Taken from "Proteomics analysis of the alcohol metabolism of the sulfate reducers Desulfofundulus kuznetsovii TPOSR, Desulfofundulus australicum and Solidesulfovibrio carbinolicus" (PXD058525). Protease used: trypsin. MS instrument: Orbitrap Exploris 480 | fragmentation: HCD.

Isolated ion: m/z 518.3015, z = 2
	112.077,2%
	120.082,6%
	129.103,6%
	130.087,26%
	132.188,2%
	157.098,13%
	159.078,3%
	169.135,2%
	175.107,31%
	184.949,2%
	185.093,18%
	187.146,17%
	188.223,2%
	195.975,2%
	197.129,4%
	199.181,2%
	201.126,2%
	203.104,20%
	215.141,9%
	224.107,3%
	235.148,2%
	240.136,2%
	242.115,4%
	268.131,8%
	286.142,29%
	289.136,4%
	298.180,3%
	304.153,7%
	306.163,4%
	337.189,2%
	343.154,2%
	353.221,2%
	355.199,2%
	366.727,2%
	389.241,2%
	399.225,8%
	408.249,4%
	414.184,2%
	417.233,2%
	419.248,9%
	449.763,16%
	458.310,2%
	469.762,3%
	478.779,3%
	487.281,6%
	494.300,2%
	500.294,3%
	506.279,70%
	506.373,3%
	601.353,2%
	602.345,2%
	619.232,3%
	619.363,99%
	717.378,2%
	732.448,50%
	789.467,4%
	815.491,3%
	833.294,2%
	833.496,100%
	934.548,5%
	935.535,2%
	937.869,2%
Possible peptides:
1. TTTLLSIMR (0.99)
PTMs: none
Calculated mass: 1034.5794 Da
Precursor mass error: +8.7 ppm
Backbone bonds with an ion: 7 of 8
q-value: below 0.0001
Protein match: ABC transporter ATP-binding protein (C3Y92_15005, A0A4P6HP46)
Measured neutral mass: 1034.588 Da
Stretches of unproven order: M8-R9
Assigned peaks:
833.496  y7
619.363  y5
506.279  y4
732.448  y6
175.107  a2
286.142  b3-H2O
203.104  b2
185.093  b2-H2O
187.146  int TL-CO
419.248  y3
215.141  int TL
399.225  b4-H2O
304.153  b3
934.548  y8
289.136  y2-NH3
408.249  y7-H2O(2+)
197.129  int TL-H2O
306.163  y2
815.491  y7-H2O
389.241  a4
601.353  y5-H2O
417.233  b4
366.727  y6(2+)
201.126  int LS
602.345  y5-NH3